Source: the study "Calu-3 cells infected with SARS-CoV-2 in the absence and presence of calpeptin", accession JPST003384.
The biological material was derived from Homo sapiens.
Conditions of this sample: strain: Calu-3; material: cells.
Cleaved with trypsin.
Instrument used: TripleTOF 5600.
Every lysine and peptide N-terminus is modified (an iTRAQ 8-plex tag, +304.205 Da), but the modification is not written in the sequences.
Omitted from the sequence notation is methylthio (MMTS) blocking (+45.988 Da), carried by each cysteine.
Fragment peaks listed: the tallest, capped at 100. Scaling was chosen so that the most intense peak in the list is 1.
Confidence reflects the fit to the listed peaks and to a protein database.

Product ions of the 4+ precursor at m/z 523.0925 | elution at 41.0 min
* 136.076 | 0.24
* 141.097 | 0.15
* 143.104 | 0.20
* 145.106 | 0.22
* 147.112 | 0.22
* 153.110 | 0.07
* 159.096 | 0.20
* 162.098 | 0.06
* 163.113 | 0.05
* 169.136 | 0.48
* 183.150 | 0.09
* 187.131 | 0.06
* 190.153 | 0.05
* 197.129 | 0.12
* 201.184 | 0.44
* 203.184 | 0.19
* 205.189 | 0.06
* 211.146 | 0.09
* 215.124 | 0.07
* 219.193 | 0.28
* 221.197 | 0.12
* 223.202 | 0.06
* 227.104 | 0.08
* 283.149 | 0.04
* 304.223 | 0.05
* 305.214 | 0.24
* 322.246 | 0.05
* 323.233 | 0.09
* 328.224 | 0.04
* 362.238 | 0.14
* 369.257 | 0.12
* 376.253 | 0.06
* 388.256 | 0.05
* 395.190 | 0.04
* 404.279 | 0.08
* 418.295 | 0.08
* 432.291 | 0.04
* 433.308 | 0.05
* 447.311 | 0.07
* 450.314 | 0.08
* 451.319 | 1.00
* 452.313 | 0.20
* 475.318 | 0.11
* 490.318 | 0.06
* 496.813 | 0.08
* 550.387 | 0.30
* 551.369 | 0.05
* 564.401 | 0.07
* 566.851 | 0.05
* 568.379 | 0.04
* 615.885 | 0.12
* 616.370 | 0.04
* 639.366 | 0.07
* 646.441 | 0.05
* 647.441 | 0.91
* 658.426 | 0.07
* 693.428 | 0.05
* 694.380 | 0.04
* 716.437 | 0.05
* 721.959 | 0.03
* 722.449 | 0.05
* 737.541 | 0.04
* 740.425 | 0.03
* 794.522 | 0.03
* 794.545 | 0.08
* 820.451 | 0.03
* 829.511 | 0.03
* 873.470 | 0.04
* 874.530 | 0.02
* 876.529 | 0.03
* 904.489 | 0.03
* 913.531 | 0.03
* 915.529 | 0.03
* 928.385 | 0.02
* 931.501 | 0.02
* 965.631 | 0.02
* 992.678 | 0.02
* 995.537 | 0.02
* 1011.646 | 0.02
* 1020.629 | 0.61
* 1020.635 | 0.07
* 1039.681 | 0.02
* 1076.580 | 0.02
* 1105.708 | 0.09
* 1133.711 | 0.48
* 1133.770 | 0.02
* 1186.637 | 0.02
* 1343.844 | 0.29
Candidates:
1) KGPELPLVPVK, probability 0.99
PTMs: only the fixed ones | Formula: C77[13C]21H169N22[15N]3O23 | Mass error: -1.4 ppm | Matched intensity: 40% | Cleavages seen: 9 of 10 | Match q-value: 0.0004 | Taxon: Homo sapiens | Observed mass: 2088.341 Da | Residues the ladder does not order: P3-E4
Peak identities:
* 305.214 = cleaved tag
* 369.257 = b1++
* 433.308 = y1-H2O
* 451.319 = y1
* 550.387 = y2
* 615.885 = b6++
* 647.441 = y3
* 721.959 = b8++
* 794.545 = b2
* 1020.629 = b4
* 1133.711 = b5
* 1343.844 = b7